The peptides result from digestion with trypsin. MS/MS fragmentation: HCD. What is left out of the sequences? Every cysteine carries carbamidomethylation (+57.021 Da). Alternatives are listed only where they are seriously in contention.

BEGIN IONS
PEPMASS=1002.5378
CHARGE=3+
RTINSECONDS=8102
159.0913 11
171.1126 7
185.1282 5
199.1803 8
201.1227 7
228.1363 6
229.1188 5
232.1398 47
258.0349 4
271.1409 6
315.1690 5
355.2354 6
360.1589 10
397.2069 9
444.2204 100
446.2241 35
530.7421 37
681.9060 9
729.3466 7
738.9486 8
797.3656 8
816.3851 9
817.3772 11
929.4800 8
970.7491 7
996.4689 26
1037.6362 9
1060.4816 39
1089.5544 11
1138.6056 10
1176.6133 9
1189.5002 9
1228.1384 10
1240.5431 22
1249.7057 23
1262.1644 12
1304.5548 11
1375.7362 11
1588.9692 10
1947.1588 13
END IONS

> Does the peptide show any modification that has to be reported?
Yes, the peptide carries oxidation on M20.

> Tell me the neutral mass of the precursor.
3004.592 Da, i.e. (m/z − 1.00728) × 3.

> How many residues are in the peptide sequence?
Residues: 28.

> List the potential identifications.
IGIAQAILTRPDLLILDEPM(ox)SGLDPDGR (99%)

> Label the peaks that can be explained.
* 171.11 = b2+
* 185.13 = internal IA
* 201.12 = internal DL-CO
* 229.12 = internal DL
* 232.14 = y2+
* 271.14 = internal AQA
* 355.24 = b4+
* 444.22 = y4+
* 530.74 = y10++
* 681.91 = b13++
* 729.35 = y7+
* 816.39 = y8+
* 996.47 = y10-CH4SO+
* 1037.64 = b10+
* 1060.48 = y10+
* 1189.50 = y11+
* 1240.54 = y12-CH4SO+
* 1249.71 = b12+
* 1262.16 = y23++
* 1304.55 = y12+
* 1588.97 = b15+

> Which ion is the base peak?
Assignment for m/z 444.2204: y4+, i.e. the last 4 residues (PDGR), charge 1+.

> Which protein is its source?
Phosphonate ABC transporter ATP-binding protein (AZI86_10450, A0A150WSG4, Bdellovibrio bacteriovorus), residues 147 to 174; the same sequence is also encoded elsewhere (other genes: 1).